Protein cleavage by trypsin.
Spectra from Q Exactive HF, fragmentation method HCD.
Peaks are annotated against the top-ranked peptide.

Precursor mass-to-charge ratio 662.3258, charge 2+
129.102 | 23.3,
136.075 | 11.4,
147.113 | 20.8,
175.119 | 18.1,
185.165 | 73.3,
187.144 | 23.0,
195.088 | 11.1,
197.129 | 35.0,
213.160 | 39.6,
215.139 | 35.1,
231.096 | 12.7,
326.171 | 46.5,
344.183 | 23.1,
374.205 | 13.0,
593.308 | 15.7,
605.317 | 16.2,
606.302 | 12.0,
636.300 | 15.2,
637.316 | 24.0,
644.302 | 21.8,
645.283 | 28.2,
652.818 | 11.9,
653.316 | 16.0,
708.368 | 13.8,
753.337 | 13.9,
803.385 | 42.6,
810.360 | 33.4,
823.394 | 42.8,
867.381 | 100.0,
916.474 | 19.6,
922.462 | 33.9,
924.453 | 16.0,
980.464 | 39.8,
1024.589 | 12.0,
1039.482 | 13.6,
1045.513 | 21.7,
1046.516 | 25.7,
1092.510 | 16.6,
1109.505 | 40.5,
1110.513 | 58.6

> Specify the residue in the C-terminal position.
R = arginine.

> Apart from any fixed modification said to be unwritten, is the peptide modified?
Yes, carbamidomethylation on C7 and oxidation on M10.

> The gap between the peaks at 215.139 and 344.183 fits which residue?
The match is glutamate (E): gap 129.044, residue mass 129.043.

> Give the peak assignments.
175.12  y1
593.31  y5
753.34  y6
810.36  y7
867.38  y8
980.46  y9
1109.51  y10
215.14  b2
344.18  b3
803.39  y8-CH4SO
1045.51  y10-CH4SO
197.13  b2-H2O
326.17  b3-H2O
187.14  a2
653.32  precursor-H2O 2+
231.10  int TE
1046.52  y10-CH4SO iso1

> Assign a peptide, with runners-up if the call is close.
LTELGGC[+57.0215]TAM[+15.9949]VR
P(correct): 0.99

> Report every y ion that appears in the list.
y1, y5, y6, y7, y8, y9 and y10.

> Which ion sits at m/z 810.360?
m/z 810.360 represents y7, namely the last 7 residues (GCTAMVR), charge 1+.

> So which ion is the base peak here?
At m/z 867.381 the ion is y8, which denotes the last 8 residues (GGCTAMVR), charge 1+.

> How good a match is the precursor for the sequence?
Taking 662.3234 as the calculated m/z, the error equals +3.6 ppm.